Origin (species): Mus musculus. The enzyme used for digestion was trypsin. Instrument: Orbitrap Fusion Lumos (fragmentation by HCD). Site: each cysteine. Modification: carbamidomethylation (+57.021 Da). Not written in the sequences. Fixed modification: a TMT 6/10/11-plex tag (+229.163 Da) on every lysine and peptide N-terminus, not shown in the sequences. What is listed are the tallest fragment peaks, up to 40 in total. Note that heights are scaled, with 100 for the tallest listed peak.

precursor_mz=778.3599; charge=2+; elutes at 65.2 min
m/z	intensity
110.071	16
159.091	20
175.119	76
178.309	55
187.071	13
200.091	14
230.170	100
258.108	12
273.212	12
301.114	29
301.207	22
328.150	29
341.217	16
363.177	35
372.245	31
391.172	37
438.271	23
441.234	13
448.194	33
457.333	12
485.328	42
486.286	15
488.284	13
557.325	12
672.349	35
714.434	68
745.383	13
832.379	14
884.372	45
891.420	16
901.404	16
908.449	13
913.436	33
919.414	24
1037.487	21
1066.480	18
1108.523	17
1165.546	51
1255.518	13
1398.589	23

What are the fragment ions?
* 159.091 = imm W
* 175.119 = y1
* 230.170 = cleaved tag
* 258.108 = internal AAD
* 273.212 = a1
* 301.207 = b1
* 486.286 = b4
* 557.325 = b5
* 672.349 = b6
* 832.379 = b7
* 884.372 = y6
* 891.420 = a8
* 901.404 = b8-H2O
* 919.414 = b8
* 1066.480 = b9
* 1255.518 = y11

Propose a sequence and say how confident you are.
AGGAADCSFWER (near certain, 99%)